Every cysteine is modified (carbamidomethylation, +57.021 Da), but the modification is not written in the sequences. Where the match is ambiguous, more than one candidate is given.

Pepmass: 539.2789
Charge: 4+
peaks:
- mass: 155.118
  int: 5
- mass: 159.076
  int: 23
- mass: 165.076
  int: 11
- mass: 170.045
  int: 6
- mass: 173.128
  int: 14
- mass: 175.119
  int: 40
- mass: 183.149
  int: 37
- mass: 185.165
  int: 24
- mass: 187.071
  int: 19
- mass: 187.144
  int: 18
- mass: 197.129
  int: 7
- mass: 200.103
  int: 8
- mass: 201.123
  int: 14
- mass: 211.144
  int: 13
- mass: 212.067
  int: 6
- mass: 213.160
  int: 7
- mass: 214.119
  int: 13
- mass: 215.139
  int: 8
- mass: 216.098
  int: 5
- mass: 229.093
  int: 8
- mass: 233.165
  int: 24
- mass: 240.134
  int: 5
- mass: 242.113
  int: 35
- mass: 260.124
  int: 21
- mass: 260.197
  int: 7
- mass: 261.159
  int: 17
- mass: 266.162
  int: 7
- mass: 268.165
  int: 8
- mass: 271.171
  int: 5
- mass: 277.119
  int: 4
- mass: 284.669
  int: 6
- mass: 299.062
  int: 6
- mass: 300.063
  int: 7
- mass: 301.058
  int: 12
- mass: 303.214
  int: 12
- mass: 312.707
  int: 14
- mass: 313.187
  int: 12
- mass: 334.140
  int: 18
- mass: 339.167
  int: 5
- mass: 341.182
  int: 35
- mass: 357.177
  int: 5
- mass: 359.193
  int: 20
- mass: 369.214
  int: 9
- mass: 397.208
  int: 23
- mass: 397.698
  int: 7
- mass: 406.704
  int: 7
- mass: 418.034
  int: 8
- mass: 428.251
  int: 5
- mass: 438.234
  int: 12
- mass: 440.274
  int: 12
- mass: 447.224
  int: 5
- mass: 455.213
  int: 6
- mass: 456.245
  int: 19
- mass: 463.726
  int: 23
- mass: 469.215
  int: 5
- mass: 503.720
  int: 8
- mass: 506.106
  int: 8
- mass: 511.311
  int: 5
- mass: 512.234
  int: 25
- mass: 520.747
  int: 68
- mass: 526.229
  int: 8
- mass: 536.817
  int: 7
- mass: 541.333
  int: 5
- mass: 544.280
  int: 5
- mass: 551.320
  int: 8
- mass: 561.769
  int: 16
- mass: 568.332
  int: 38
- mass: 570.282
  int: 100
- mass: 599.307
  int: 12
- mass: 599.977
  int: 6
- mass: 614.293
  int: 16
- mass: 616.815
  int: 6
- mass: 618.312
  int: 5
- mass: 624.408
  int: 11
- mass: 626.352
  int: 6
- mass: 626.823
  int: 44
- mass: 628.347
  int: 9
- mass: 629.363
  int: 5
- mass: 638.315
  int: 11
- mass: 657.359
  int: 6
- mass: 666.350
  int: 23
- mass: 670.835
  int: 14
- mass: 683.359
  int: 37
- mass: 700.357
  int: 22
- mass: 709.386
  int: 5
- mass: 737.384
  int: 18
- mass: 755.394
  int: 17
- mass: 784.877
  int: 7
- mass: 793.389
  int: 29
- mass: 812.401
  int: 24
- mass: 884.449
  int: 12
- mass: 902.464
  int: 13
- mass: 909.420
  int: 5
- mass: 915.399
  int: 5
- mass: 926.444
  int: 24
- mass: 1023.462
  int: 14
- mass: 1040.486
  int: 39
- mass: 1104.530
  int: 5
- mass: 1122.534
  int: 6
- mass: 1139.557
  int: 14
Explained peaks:
175.119: y1 +R
303.214: y2 +K
440.274: y3 +H
511.311: y4 +A
568.332: y5 +G
284.669: y5^2
683.359: y6 +D
812.401: y7 +E
406.704: y7^2
926.444: y8 +N
463.726: y8^2
1040.486: y9 +N
520.747: y9^2
1139.557: y10 +V
570.282: y10^2
626.823: y11^2 +L
700.357: y12^2 +F
793.389: y14^2 +GE
599.307: y16^3 +PI
159.076: b2 +TG
260.124: b3 +T
359.193: b4 +V
456.245: b5 +P
626.352: b7 +IG
755.394: b8 +E
902.464: b9 +F
397.698: y7-H2O^2
909.420: y8-NH3
455.213: y8-NH3^2
1023.462: y9-NH3
512.234: y9-NH3^2
1122.534: y10-NH3
561.769: y10-NH3^2
618.312: y11-NH3^2
784.877: y14-NH3^2
242.113: b3-H2O
341.182: b4-H2O
438.234: b5-H2O
551.320: b6-H2O
737.384: b8-H2O
884.449: b9-H2O
428.251: a5
173.128: TV-CO internal
183.149: PI-CO internal
185.165: LV-CO internal
187.071: GE internal
197.129: VP internal
201.123: TV internal
211.144: PI internal
213.160: LV internal
214.119: VN internal
229.093: NN internal
233.165: FL-CO internal
261.159: FL internal
266.162: HK internal
268.165: PIG internal
277.119: EF internal
334.140: GEF internal
397.208: PIGE internal
447.224: IGEF internal
544.280: PIGEF internal
657.359: PIGEFL internal
Peptide: TGTVPIGEFLVNNEDGAHKR
P(correct): 0.99
Mods: none; Precursor mass error: -0.0 ppm; Matched intensity: 78%; Backbone bonds with an ion: 18 of 19; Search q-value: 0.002; Species: Homo sapiens; Measured neutral mass: 2153.086 Da; Termini: one end was not made by the enzyme; Stretches of unproven order: T1-G2

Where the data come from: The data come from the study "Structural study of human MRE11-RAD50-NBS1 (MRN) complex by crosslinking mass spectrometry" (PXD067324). The analysed material came from Homo sapiens. Conditions of this sample: material: purified recombinant MRN complex with ATM and DNA; strain: Expi293F (expression host); treatment: BS3 crosslinking with 80 bp dsDNA, ATP and ATM; extract: in-gel trypsin digest. The peptides result from digestion with trypsin. Spectra from Orbitrap Exploris 480. Peaks come from MaxQuant's processed lists, in which most multiply charged fragments are given as 1+.